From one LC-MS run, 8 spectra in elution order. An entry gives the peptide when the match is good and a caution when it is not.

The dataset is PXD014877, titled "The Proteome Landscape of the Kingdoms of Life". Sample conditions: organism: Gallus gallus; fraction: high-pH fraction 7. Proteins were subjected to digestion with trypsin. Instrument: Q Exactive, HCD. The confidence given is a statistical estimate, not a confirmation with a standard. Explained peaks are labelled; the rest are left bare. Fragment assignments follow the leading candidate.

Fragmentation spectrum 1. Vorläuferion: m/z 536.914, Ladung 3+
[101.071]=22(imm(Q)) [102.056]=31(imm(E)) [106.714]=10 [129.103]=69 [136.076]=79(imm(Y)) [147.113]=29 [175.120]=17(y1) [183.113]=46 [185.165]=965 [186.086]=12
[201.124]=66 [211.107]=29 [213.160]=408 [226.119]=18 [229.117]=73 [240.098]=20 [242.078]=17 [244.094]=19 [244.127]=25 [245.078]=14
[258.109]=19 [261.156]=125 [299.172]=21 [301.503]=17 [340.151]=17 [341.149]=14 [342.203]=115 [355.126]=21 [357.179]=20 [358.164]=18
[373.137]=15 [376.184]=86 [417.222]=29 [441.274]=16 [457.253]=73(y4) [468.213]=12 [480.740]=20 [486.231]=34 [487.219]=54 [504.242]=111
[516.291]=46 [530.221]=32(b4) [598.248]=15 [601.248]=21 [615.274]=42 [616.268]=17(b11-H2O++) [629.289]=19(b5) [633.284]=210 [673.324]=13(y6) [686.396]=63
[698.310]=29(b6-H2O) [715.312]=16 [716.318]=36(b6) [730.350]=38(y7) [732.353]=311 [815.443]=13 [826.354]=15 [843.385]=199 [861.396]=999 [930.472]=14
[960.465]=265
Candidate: REEDVSYGSEPGQR
Reliability: fairly high, 90%
Protein's organism: Gallus gallus
Neutral mass: 1607.720 Da
Residues whose order the peaks leave open: R1-D4, S9-E10, P11-Q13

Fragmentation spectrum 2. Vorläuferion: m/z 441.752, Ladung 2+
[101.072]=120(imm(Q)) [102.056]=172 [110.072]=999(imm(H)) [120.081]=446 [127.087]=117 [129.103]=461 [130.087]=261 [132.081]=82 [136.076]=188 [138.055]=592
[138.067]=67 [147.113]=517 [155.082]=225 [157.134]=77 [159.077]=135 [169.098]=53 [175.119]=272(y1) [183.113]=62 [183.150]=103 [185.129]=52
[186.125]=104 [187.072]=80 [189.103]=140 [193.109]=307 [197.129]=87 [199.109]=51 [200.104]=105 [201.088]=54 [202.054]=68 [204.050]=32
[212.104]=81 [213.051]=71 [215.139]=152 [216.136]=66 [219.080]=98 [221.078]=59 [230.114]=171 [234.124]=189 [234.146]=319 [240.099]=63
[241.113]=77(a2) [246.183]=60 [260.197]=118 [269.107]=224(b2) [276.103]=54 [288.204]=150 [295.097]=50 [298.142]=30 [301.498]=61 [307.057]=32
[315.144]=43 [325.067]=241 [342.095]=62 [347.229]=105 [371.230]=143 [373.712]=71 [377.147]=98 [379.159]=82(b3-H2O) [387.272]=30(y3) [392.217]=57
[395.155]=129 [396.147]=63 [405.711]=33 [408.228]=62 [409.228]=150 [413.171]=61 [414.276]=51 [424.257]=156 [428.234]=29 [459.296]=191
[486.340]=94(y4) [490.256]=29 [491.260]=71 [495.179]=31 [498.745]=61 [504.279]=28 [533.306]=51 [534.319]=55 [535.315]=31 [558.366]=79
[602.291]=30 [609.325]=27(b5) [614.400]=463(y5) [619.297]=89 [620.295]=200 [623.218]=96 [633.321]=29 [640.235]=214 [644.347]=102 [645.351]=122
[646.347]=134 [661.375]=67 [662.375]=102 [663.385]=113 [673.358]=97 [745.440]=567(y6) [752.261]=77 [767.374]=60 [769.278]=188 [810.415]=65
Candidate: HMQVLVR
Reliability: high, 99%
Protein's organism: Gallus gallus
Neutral mass: 881.489 Da
Residues whose order the peaks leave open: none

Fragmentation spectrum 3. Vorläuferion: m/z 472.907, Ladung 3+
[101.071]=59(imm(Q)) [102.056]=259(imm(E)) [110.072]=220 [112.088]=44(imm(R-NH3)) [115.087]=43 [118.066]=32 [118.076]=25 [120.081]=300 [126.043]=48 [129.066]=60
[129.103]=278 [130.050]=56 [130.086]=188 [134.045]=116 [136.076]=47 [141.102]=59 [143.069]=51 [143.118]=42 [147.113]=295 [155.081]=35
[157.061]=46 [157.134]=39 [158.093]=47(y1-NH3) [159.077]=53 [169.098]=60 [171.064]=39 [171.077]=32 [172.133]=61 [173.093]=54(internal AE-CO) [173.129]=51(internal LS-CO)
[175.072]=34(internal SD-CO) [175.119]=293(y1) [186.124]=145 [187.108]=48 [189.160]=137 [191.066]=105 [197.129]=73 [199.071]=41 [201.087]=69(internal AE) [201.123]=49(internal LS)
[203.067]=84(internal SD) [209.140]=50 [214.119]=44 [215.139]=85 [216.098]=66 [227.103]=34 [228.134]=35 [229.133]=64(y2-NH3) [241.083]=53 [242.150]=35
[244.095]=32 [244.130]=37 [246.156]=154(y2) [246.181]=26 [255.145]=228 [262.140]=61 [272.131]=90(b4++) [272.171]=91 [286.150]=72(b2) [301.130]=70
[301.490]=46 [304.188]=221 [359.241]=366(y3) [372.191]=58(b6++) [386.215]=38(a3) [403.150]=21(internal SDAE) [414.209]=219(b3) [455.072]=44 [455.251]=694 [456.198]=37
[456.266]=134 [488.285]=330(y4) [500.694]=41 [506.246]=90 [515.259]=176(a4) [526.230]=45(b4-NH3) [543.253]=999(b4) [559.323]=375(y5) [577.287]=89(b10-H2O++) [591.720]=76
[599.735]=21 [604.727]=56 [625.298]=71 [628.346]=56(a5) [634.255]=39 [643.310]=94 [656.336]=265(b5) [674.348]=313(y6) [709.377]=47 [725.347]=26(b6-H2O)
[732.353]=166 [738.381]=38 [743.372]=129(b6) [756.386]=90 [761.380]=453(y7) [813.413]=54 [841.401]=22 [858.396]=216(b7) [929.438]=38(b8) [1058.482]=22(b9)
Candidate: REQELSDAEIAR
Reliability: high, 99%
Protein's organism: Gallus gallus
Neutral mass: 1415.699 Da
Residues whose order the peaks leave open: R1-E2

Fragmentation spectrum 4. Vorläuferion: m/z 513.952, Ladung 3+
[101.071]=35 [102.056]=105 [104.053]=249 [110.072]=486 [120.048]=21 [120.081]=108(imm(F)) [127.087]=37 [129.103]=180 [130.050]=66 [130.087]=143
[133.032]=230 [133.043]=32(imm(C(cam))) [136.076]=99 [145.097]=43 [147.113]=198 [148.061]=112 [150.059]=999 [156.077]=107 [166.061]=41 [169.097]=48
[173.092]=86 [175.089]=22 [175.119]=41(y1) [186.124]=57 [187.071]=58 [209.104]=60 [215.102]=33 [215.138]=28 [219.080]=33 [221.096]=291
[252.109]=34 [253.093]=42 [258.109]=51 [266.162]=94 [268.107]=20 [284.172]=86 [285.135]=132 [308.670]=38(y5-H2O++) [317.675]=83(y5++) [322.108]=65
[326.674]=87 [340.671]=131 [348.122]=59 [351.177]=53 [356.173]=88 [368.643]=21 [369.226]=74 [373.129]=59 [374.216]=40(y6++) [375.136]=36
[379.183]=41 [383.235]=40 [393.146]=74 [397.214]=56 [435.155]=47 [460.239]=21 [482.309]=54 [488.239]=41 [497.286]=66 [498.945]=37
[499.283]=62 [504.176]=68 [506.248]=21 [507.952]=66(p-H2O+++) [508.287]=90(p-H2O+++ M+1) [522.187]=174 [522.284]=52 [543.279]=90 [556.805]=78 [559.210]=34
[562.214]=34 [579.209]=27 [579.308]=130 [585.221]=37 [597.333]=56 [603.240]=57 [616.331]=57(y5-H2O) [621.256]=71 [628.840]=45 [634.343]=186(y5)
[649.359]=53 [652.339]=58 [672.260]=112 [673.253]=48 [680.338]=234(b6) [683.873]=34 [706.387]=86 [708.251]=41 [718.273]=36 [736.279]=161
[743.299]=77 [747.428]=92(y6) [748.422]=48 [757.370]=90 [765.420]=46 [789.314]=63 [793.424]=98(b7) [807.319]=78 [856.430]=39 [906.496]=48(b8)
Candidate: TFFNLGLLC[+57.0215]IVSR
Reliability: low, 55%
Neutral mass: 1538.834 Da
Probably mixed in: TAVC[+57.0215]DIPPR/2 at m/z 514.76, with b2 173.092, y3 369.226, y4 482.309, y5 597.333, y6 757.370

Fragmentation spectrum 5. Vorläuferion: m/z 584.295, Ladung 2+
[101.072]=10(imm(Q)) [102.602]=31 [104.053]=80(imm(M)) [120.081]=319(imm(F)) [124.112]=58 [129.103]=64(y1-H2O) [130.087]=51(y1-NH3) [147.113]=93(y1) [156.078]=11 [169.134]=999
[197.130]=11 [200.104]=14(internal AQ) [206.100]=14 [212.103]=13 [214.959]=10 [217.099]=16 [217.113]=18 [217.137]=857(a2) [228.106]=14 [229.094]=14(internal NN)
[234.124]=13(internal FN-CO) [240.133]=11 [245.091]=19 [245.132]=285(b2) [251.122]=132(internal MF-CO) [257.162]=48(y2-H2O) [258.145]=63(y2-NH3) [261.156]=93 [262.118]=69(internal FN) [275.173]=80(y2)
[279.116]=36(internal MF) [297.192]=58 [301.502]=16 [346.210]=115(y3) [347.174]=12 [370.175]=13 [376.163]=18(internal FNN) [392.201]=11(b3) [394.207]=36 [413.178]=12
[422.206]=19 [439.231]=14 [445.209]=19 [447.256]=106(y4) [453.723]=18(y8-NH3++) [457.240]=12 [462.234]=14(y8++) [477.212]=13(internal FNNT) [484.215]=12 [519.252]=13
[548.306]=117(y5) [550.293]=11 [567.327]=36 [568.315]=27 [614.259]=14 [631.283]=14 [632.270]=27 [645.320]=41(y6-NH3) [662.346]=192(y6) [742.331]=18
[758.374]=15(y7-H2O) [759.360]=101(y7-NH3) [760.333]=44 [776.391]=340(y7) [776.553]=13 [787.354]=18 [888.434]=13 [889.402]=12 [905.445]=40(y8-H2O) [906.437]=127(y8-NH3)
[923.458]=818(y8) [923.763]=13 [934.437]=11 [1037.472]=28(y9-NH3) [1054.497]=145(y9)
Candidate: LMFNNTTAQK
Reliability: high, 99%
Protein's organism: Gallus gallus
Neutral mass: 1166.575 Da
Residues whose order the peaks leave open: none

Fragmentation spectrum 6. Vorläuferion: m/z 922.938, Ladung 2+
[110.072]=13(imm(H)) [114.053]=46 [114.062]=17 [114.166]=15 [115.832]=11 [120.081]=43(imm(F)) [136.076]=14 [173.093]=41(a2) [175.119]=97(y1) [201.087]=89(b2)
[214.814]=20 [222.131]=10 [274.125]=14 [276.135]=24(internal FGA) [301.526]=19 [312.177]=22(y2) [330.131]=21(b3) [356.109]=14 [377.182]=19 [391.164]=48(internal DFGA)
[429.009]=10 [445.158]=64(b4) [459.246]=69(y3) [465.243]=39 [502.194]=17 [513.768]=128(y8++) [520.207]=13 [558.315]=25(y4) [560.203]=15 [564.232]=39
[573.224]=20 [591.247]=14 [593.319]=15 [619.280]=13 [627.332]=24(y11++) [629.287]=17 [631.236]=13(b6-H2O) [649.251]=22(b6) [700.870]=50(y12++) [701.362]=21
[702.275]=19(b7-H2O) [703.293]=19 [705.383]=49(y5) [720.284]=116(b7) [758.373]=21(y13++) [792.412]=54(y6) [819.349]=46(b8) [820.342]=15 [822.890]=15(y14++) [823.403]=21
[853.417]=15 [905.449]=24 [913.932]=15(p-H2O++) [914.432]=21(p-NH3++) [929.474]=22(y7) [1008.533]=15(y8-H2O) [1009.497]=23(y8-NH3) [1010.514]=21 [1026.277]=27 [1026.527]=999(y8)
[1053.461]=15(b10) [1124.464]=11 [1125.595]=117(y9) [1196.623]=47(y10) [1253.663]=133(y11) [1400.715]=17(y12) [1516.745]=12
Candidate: AEEDFGAVPHSFVFHR
Reliability: high, 99%
Protein's organism: Gallus gallus
Neutral mass: 1843.861 Da
Residues whose order the peaks leave open: A1-E2

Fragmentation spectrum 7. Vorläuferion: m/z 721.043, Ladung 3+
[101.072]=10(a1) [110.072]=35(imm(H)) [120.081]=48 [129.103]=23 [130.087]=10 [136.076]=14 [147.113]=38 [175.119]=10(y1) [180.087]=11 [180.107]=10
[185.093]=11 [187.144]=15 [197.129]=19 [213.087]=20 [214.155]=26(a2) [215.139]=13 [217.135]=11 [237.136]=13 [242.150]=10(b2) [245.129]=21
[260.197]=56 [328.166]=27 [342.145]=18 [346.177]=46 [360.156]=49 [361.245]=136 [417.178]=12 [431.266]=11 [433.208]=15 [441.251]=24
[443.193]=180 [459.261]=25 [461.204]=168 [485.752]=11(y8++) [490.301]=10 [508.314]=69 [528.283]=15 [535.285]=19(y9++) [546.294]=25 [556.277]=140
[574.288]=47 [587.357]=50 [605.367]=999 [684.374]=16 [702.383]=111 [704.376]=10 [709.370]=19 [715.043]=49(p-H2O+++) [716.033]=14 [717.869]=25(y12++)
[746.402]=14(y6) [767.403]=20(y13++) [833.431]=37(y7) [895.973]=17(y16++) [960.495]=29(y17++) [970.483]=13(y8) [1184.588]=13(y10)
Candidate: QLEGTVVHLDVHSMAQLQR
Reliability: fairly high, 90%
Neutral mass: 2160.107 Da
Residues whose order the peaks leave open: Q1-L2, G4-V6, H8-L9, M14-Q18

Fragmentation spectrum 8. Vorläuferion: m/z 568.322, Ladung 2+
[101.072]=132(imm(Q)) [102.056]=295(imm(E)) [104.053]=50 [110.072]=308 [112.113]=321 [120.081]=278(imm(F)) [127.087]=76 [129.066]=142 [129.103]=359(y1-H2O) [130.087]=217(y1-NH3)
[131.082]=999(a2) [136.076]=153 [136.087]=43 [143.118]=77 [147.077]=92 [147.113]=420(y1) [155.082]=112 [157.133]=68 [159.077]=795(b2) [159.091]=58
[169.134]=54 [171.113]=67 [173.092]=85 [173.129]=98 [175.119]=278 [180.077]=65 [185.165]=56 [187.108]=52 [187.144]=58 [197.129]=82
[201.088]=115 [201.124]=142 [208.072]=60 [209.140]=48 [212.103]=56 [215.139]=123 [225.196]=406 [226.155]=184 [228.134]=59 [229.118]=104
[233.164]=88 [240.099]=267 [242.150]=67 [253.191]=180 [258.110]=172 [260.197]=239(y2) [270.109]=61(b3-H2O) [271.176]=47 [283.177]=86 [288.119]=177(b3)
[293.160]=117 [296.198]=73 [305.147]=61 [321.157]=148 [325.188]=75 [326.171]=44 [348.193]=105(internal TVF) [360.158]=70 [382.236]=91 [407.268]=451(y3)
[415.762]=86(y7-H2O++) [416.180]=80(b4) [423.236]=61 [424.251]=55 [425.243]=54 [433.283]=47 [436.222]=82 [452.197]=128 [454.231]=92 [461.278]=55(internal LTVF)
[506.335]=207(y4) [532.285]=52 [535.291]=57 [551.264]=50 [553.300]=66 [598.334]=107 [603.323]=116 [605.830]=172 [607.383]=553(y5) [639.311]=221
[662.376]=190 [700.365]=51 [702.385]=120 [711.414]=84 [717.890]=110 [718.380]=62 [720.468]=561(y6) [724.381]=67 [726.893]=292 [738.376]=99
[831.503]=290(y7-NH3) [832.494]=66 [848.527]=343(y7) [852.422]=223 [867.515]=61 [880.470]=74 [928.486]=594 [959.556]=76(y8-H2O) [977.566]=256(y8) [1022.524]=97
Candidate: SAEQLTVFLK
Reliability: high, 99%
Protein's organism: Gallus gallus
Neutral mass: 1134.629 Da
Residues whose order the peaks leave open: S1-A2